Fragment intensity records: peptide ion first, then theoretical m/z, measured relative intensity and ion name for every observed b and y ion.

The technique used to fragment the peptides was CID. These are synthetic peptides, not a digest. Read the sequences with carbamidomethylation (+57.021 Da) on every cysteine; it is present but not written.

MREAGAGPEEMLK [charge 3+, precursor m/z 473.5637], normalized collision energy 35
144.578:1 b2^2
147.113:6 y1
196.122:1 y3^2
209.099:2 b3^2
260.197:8 y2
273.129:3 b5^2
288.149:5 b2
308.647:12 b6^2
325.165:2 y5^2
337.158:19 b7^2
373.691:100 y6^2
385.684:8 b8^2
391.237:7 y3
402.202:81 y7^2
417.191:10 b3
437.721:17 y8^2
450.206:7 b9^2
466.231:2 y9^2
488.229:7 b4
514.727:7 b10^2
520.280:7 y4
545.250:11 b5
566.271:4 y11^2
580.247:12 b11^2
616.287:42 b6
636.789:16 b12^2
644.322:39 y12^2
649.323:6 y5
673.309:47 b7
746.375:35 y6
770.361:1 b8
803.397:13 y7
874.434:1 y8
899.404:1 b9
1028.447:1 b10
1131.535:1 y11
1159.487:1 b11

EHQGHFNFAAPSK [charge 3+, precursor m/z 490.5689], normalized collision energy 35
147.113:3 y1
166.102:1 y3^2
198.087:1 b3^2
201.621:2 y4^2
234.145:5 y2
237.140:1 y5^2
267.109:19 b2
295.128:5 b5^2
310.674:6 y6^2
331.198:20 y3
367.695:4 y7^2
368.662:13 b6^2
395.167:7 b3
402.235:26 y4
425.683:23 b7^2
441.229:31 y8^2
473.272:70 y5
499.217:6 b8^2
509.759:13 y9^2
534.736:11 b9^2
538.270:100 y10^2
570.255:12 b10^2
589.248:12 b5
602.299:96 y11^2
618.781:3 b11^2
620.340:42 y6
662.297:11 b12^2
734.383:27 y7
736.316:2 b6
850.359:1 b7
881.452:8 y8
1018.510:1 y9
1068.465:1 b9
1139.502:2 b10

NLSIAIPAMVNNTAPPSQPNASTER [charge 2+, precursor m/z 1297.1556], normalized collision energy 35
405.209:1 y3
428.250:1 b4
492.241:1 y4
499.287:2 b5
563.278:1 y5
612.372:3 b6
677.321:1 y6
678.331:1 y13^2
709.424:1 b7
735.353:1 y14^2
774.374:14 y7
780.461:1 b8
792.374:1 y15^2
902.433:3 y8
907.429:1 y17^2
911.502:1 b9
989.465:2 y9
991.473:9 y19^2
1010.570:2 b10
1048.016:3 y20^2
1083.534:1 y21^2
1086.517:4 y10
1124.613:1 b11
1140.076:1 y22^2
1183.570:100 y11
1183.592:100 y23^2
1238.656:1 b12
1240.134:1 y24^2
1254.607:10 y12
1339.704:2 b13
1355.655:4 y13
1410.741:23 b14
1469.698:3 y14
1507.794:1 b15
1583.741:7 y15
1604.846:1 b16
1682.809:3 y16
1691.879:1 b17
1813.850:2 y17
1819.937:6 b18
1884.887:1 y18
1916.990:1 b19
1981.940:34 y19

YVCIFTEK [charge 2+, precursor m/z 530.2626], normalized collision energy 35
147.113:1 y1
262.639:1 y4^2
263.139:24 b2
276.155:1 y2
377.203:5 y3
399.197:8 y6^2
423.170:12 b3
448.731:2 y7^2
524.271:6 y4
536.254:1 b4
637.356:16 y5
683.322:2 b5
784.370:1 b6
797.386:100 y6
896.455:4 y7
913.412:1 b7